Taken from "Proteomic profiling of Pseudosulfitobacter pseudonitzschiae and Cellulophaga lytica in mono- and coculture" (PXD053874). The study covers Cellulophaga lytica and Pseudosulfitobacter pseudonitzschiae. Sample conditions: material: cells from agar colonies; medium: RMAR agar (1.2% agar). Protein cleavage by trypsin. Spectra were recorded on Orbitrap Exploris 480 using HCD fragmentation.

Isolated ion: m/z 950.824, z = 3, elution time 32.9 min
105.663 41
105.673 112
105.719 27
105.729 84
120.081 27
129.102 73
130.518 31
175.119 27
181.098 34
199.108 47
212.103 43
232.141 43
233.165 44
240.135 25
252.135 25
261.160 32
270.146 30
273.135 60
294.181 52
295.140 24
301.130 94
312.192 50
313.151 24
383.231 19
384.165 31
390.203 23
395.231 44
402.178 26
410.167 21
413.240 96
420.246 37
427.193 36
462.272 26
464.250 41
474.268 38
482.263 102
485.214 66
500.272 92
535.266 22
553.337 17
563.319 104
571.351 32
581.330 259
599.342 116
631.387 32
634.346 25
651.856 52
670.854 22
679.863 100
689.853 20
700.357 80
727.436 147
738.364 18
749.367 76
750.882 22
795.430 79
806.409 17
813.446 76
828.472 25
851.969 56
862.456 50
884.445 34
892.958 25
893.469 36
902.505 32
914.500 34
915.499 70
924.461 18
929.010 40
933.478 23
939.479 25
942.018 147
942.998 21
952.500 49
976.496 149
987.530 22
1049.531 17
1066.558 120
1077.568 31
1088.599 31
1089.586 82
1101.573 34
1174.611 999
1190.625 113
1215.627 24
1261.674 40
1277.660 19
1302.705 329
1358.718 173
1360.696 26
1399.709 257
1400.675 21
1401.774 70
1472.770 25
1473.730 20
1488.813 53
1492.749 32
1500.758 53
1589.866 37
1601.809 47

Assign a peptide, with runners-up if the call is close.
1) FLEKLGTYNPNTNPATINLDVDSSVK [0.99]

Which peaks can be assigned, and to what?
120.081: imm. F, 129.102: y1-H2O, 233.165: a2, 252.135: int(PAT-H2O), 261.160: b2, 270.146: int(PAT), 295.140: int(PNT-H2O), 313.151: int(PNT), 383.231: int(PATI), 390.203: b3, 395.231: b7²⁺, 420.246: y4, 427.193: int(NPNT), 535.266: y5, 631.387: b5, 634.346: y6, 670.854: y13-H2O²⁺, 679.863: y13²⁺, 689.853: b12²⁺, 738.364: b13-NH3²⁺, 749.367: y7, 862.456: y8, 884.445: y17-NH3²⁺, 892.958: y17²⁺, 952.500: b8, 976.496: y9, 1049.531: b9-NH3, 1066.558: b9, 1089.586: y10, 1190.625: y11, 1261.674: y12, 1277.660: b11, 1358.718: y13, 1360.696: b12-H2O, 1472.770: y14, 1492.749: b13

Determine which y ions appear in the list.
y4, y5, y6, y7, y8, y9, y10, y11, y12, y13, y14 and y17.

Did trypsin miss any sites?
Missed after K4; count 1.

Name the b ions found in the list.
b2, b3, b5, b7, b8, b9, b11, b12 and b13.